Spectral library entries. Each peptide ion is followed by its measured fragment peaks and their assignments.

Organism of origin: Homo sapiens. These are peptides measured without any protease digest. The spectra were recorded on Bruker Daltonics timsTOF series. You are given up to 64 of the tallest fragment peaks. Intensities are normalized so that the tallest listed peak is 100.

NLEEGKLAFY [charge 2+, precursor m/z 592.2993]
(329.14;8.48) (y2)
(357.17;9.03) (b3)
(374.65;4.19)
(386.19;4.08)
(409.17;5.17)
(414.21;4.89) (y7++)
(468.26;6.96)
(481.21;4.98)
(499.29;7.31)
(505.19;5.13)
(515.25;4.49)
(536.33;5.49)
(539.27;10.52)
(557.29;12.30)
(570.81;5.26)
(583.27;18.41) (parent-H2O++)
(610.31;13.87)
(614.26;3.93)
(618.38;4.87)
(628.33;25.22)
(638.30;4.69)
(641.34;6.43) (y5)
(644.30;4.39)
(646.35;15.41)
(653.33;4.93) (b6-H2O)
(662.35;4.88)
(680.37;5.68)
(698.38;23.47) (y6)
(699.01;4.55)
(723.36;7.93)
(742.40;5.99)
(746.72;5.60)
(748.39;6.31)
(757.39;15.61)
(767.41;5.23) (b7-NH3)
(771.35;4.52)
(775.40;21.88)
(784.41;16.02) (b7)
(788.41;4.29)
(799.43;4.40)
(809.40;8.01) (y7-H2O)
(827.42;44.43) (y7)
(838.41;5.36) (b8-NH3)
(854.45;8.29)
(855.46;21.19) (b8)
(889.46;7.15)
(898.48;8.37)
(919.42;5.15)
(919.53;6.27)
(922.41;4.03)
(939.45;11.35) (y8-NH3)
(956.47;100.00) (y8)
(970.47;7.03)
(976.49;4.10)
(1033.61;10.75)
(1069.56;10.00) (y9)
(1079.54;5.59)
(1081.55;4.43)
(1132.52;10.19)
(1149.63;9.76)
(1182.61;28.32)
(1186.68;13.66)
(1437.77;8.01)
(2163.97;5.65)
Assignment confidence: almost certain, 99%